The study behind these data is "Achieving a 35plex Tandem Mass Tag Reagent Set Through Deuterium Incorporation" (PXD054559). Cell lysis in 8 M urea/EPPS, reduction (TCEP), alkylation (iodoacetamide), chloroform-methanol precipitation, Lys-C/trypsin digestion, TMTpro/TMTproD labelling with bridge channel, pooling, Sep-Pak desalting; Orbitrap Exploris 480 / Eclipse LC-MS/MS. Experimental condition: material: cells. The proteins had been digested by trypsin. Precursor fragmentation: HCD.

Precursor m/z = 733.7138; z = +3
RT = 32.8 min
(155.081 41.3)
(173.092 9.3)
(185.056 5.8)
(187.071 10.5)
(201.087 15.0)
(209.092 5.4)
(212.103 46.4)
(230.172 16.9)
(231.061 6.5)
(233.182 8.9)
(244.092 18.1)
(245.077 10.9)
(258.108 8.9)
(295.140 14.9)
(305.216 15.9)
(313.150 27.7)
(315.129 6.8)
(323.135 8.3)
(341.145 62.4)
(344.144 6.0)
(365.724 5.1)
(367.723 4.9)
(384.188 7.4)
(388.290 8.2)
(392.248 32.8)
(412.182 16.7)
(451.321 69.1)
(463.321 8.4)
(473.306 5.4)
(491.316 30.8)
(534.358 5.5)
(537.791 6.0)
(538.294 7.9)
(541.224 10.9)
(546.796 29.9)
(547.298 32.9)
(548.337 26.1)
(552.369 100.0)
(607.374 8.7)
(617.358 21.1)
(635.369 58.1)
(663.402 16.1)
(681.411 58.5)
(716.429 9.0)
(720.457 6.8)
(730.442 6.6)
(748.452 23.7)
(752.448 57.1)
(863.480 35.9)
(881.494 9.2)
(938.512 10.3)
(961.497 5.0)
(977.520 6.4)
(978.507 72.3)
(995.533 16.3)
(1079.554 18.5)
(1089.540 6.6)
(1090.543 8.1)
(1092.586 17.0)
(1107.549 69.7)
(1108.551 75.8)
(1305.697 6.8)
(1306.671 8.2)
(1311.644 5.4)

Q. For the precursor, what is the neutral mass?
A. The neutral mass is 2198.120 Da, from (m/z − 1.00728) × 3.

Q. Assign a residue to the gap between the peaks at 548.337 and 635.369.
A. The match is serine (S): gap 87.032, residue mass 87.032.

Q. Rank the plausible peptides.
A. [+304.2071]-SVGSLDDEPGGEAETK[+304.2071] (0.99)

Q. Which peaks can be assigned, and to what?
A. 451.321 is y1, 552.369 is y2, 681.411 is y3, 752.448 is y4, 881.494 is y5, 938.512 is y6, 995.533 is y7, 1092.586 is y8, 546.796 is y8++, 392.248 is b1, 491.316 is b2, 548.337 is b3, 635.369 is b4, 748.452 is b5, 863.480 is b6, 978.507 is b7, 1107.549 is b8, 534.358 is y2-H2O, 663.402 is y3-H2O, 367.723 is y4-H2O++, 977.520 is y7-H2O, 537.791 is y8-H2O++, 473.306 is b2-H2O, 617.358 is b4-H2O, 730.442 is b5-H2O, 1089.540 is b8-H2O, 463.321 is a2, 607.374 is a4, 720.457 is a5, 1079.554 is a8, 155.081 is int. PG, 173.092 is int. EA-CO, 187.071 is int. GE, 201.087 is int. EA, 212.103 is int. PGG, 231.061 is int. DD, 244.092 is int. GGE, 245.077 is int. DE, 258.108 is int. GEA, 315.129 is int. GGEA, 341.145 is int. EPGG, 344.144 is int. LDD, 412.182 is int. PGGEA, 541.224 is int. PGGEAE, 305.216 is whole tag, 538.294 is y8-H2O++ iso1, 547.298 is y8++ iso1, 1090.543 is b8-H2O iso1, 1108.551 is b8 iso1

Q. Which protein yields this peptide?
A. Elongation factor Ts, mitochondrial (TSFM, P43897), residues 267 to 282.

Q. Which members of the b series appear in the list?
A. b1, b2, b3, b4, b5, b6, b7 and b8.

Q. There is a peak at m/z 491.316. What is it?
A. The peak at m/z 491.316 comes from b2, that is, the first 2 residues (SV), charge 1+.